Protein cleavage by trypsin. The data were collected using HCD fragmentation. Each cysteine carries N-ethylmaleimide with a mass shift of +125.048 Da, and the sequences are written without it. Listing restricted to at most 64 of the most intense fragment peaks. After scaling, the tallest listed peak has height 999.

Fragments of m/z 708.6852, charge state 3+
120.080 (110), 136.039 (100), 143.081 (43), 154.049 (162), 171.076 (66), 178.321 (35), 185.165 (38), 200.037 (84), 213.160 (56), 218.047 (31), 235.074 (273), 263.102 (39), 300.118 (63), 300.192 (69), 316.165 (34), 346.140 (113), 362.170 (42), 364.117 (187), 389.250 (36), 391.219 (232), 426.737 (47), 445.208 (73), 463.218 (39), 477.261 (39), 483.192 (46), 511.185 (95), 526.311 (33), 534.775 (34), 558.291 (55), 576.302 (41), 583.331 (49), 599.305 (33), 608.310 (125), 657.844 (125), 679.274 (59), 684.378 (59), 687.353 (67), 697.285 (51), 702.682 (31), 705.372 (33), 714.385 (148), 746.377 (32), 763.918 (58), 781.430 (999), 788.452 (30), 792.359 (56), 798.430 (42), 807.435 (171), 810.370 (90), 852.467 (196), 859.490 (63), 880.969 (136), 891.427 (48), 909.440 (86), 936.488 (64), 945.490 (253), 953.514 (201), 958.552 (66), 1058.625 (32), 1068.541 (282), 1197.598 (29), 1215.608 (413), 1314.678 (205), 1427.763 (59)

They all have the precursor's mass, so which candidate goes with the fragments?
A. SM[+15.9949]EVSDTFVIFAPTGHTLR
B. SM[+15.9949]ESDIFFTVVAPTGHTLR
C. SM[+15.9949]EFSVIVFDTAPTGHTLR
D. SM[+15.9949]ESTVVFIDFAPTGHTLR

SM[+15.9949]EFSVIVFDTAPTGHTLR, option C.

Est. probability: 99%
Peak assignments: y3 (389.250), y4 (526.311), y5 (583.331), y6 (684.378), y7 (781.430), y7^2 (391.219), y8 (852.467), y8^2 (426.737), y9 (953.514), y9^2 (477.261), y10 (1068.541), y10^2 (534.775), y11 (1215.608), y11^2 (608.310), y12 (1314.678), y12^2 (657.844), y13 (1427.763), y13^2 (714.385), y14^2 (763.918), y15^2 (807.435), y16^2 (880.969), y17^2 (945.490), b2 (235.074), b3 (364.117), b4 (511.185), b6 (697.285), b7 (810.370), b8 (909.440), y9-17 (936.488), y11-18 (1197.598), y11-18^2 (599.305), y13-18^2 (705.372), y15-18^2 (798.430), b2-64 (171.076), b3-64 (300.118), b6-18 (679.274), b7-18 (792.359), b8-18 (891.427), a4 (483.192), precursor-64^3 (687.353), precursor-18^3 (702.682), internal VI-28 (185.165), internal VI (213.160), internal FD (263.102), internal SVI (300.192), internal VFD (362.170), internal EFSV (463.218), Imm-F (120.080)